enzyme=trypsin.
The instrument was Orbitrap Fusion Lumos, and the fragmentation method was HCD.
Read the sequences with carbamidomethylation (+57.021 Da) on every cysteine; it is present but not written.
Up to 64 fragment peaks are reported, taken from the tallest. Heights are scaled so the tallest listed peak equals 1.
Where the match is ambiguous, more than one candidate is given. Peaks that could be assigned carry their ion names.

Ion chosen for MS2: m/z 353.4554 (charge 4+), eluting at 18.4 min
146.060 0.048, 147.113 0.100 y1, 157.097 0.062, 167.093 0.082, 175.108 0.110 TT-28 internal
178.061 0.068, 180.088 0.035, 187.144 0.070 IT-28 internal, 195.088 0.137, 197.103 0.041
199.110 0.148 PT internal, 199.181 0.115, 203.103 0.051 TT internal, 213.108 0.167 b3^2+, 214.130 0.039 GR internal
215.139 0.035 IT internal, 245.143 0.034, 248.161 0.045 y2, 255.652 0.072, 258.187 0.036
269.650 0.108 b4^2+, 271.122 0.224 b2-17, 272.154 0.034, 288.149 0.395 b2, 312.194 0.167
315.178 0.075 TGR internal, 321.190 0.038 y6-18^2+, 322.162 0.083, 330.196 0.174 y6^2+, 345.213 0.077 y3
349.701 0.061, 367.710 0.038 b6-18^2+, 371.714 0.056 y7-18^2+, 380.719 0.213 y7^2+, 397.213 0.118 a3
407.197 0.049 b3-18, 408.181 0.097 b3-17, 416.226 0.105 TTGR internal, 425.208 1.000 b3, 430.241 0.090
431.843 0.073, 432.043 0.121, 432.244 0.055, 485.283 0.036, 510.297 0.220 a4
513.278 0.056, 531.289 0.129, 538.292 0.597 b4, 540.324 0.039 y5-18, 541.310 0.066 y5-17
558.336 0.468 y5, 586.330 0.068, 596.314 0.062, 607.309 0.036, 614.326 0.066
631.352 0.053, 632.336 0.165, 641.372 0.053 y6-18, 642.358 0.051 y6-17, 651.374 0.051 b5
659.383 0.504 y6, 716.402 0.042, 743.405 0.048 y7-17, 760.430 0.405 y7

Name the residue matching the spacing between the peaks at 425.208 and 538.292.
They sit 113.084 apart, and that matches leucine or isoleucine (L/I) (residue mass 113.084).

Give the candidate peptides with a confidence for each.
1. MRHLITTGRPTK: confident, 99%